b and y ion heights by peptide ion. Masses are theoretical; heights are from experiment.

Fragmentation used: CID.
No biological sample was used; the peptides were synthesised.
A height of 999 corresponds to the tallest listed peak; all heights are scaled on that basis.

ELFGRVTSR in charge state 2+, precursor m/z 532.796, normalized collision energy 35
175.1190 128 y1+
243.1339 58 b2+
262.1510 48 y2+
302.1661 4 b5++
309.6877 11 y5++
338.1985 40 y6++
363.1987 141 y3+
402.2242 31 b7++
411.7327 93 y7++
447.2238 17 b4+
462.2671 227 y4+
468.2747 999 y8++
603.3250 51 b5+
618.3682 6 y5+
675.3896 22 y6+
702.3933 23 b6+
803.4410 33 b7+
822.4581 25 y7+
890.4730 111 b8+
935.5421 5 y8+

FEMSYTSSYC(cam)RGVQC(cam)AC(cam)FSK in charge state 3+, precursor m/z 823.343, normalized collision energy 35
234.1448 6 y2+
277.1183 295 b2+
306.6441 3 y5++
381.2133 14 y3+
408.1588 105 b3+
450.6888 30 y7++
495.1908 109 b4+
500.2230 15 y8++
541.2439 33 y4+
606.7842 84 y10++
612.2810 41 y5+
658.2542 147 b5+
686.7996 255 y11++
706.7841 27 b11++
735.2949 31 b12++
759.3018 286 b6+
768.3312 341 y12++
772.3116 95 y6+
784.8290 145 b13++
811.8472 489 y13++
846.3339 19 b7+
848.8583 54 b14++
855.3633 577 y14++
900.3702 157 y7+
905.8871 999 y15++
928.8737 33 b15++
933.3658 13 b8+
999.4387 27 y8+
1056.4601 72 y9+
1160.9763 81 y19++
1161.4578 168 b19++
1372.5919 15 y11+
1412.5609 9 b11+

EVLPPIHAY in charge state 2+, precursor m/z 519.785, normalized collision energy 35
182.0812 10 y1+
229.1183 115 b2+
252.1343 1 y4++
253.1183 10 y2+
300.6606 1 y5++
342.2024 127 b3+
349.1870 999 y6++
390.1772 77 y3+
405.7291 151 y7++
429.2476 4 b8++
439.2551 3 b4+
455.2633 2 y8++
503.2613 3 y4+
600.3140 216 y5+
649.3920 6 b6+
697.3668 884 y6+
786.4509 4 b7+
810.4509 125 y7+
857.4880 6 b8+

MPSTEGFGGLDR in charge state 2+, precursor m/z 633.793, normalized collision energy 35
229.1005 45 b2+
290.1459 35 y2+
316.1326 53 b3+
361.1850 10 y7++
403.2299 18 y3+
417.1802 39 b4+
425.7063 9 y8++
460.2514 86 y4+
476.2302 15 y9++
517.2729 284 y5+
519.7462 78 y10++
546.2228 155 b5+
568.2725 999 y11++
603.2443 51 b6+
664.3413 135 y6+
721.3628 544 y7+
750.3127 54 b7+
807.3342 13 b8+
850.4053 261 y8+
864.3557 15 b9+
951.4531 203 y9+
977.4397 16 b10+
1038.4851 331 y10+
1092.4667 91 b11+
1135.5378 177 y11+

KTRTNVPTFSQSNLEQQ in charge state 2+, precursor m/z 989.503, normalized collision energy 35
275.1350 1 y2+
386.2510 50 b3+
404.1776 15 y3+
487.2987 16 b4+
517.2617 25 y4+
523.2931 8 b9++
566.8091 10 b10++
601.3416 121 b5+
631.3046 42 y5+
674.3544 31 b12++
700.4100 932 b6+
718.3366 52 y6+
731.3759 39 b13++
787.9179 111 b14++
797.4628 52 b7+
846.3952 46 y7+
852.4392 423 b15++
874.9318 20 y15++
898.5105 144 b8+
916.4685 999 b16++
925.4556 259 y16++
933.4272 139 y8+
1045.5789 322 b9+
1080.4956 55 y9+
1132.6110 188 b10+
1181.5433 15 y10+
1260.6696 279 b11+
1278.5961 749 y11+
1347.7015 56 b12+
1377.6644 46 y12+
1461.7445 65 b13+
1491.7074 15 y13+
1574.8285 100 b14+
1592.7551 12 y14+
1703.8711 162 b15+
1748.8562 22 y15+
1831.9297 8 b16+
1849.9039 15 y16+

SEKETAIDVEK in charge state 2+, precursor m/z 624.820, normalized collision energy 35
217.0819 22 b2+
276.1554 38 y2+
302.1711 1 y5++
337.6896 1 y6++
345.1768 56 b3+
375.2238 217 y3+
380.1978 1 b7++
474.2195 218 b4+
487.2455 5 b9++
490.2508 200 y4+
516.7822 999 y9++
551.7668 3 b10++
575.2672 61 b5+
581.3035 35 y10++
603.3348 135 y5+
646.3043 56 b6+
674.3719 201 y6+
759.3883 107 b7+
775.4196 588 y7+
874.4153 227 b8+
904.4622 606 y8+
973.4836 65 b9+
1032.5571 125 y9+
1102.5262 91 b10+
1161.5997 1 y10+

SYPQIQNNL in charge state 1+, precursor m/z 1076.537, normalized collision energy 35
360.1878 5 y3+
476.2140 5 b4+
488.2463 46 y4+
589.2980 26 b5+
601.3304 45 y5+
717.3566 36 b6+
729.3890 3 y6+
826.4418 999 y7+
831.3995 32 b7+
945.4424 45 b8+
989.5051 4 y8+

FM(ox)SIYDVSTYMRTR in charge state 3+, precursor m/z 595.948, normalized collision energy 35
175.1190 8 y1+
276.1666 10 y2+
282.1577 4 y4++
295.1111 74 b2+
382.1431 17 b3+
414.2133 9 y6++
432.2677 12 y3+
457.7293 15 y7++
495.2272 38 b4+
507.2635 76 y8++
563.3082 66 y4+
564.7770 62 y9++
646.3086 129 y10++
658.2905 10 b5+
702.8506 114 y11++
726.3716 8 y5+
746.3666 999 y12++
755.8389 18 b12++
773.3174 21 b6+
806.3627 26 b13++
819.8843 55 y13++
827.4193 11 y6+
872.3859 4 b7+
914.4512 6 y7+
959.4179 4 b8+
1013.5197 1 y8+
1060.4656 5 b9+
1128.5466 1 y9+
1223.5289 1 b10+
1354.5693 1 b11+

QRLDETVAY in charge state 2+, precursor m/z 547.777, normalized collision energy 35
182.0812 334 y1+
253.1183 494 y2+
285.1670 17 b2+
352.1867 25 y3+
372.1878 18 b6++
398.2510 9 b3+
421.7220 279 b7++
453.2344 37 y4+
457.2405 999 b8++
513.2780 35 b4+
582.2770 18 y5+
642.3206 71 b5+
697.3039 7 y6+
743.3682 95 b6+
810.3880 17 y7+
842.4366 897 b7+
913.4738 606 b8+
966.4891 3 y8+

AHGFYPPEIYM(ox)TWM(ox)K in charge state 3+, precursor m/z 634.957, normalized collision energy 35
209.1033 13 b2+
266.1248 5 b3+
288.6319 2 b5++
291.1412 2 y4++
294.1482 61 y2+
337.1583 178 b6++
364.6589 32 y5++
385.6847 64 b7++
413.1932 21 b4+
446.1906 408 y6++
450.2060 367 b8++
480.2275 158 y3+
502.7326 512 y7++
506.7480 539 b9++
576.2565 376 b5+
581.2752 430 y4+
588.2797 493 b10++
615.7803 98 y9++
661.7974 464 b11++
664.3067 341 y10++
673.3093 101 b6+
712.3212 280 b12++
728.3106 339 y5+
745.8384 26 y11++
770.3621 4 b7+
805.3608 148 b13++
819.3726 5 y12++
847.8833 79 y13++
878.8785 999 b14++
891.3739 700 y6+
899.4046 569 b8+
916.4128 3 y14++
1004.4580 199 y7+
1012.4887 264 b9+
1133.5006 53 y8+
1175.5520 20 b10+
1230.5533 36 y9+
1327.6061 1 y10+
1423.6351 1 b12+

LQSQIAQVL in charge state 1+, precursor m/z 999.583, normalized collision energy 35
329.1819 22 b3+
359.2289 3 y3+
430.2660 2 y4+
457.2405 24 b4+
543.3501 15 y5+
570.3246 91 b5+
641.3617 102 b6+
671.4086 13 y6+
758.4407 50 y7+
769.4203 197 b7+
868.4887 999 b8+
886.4993 3 y8+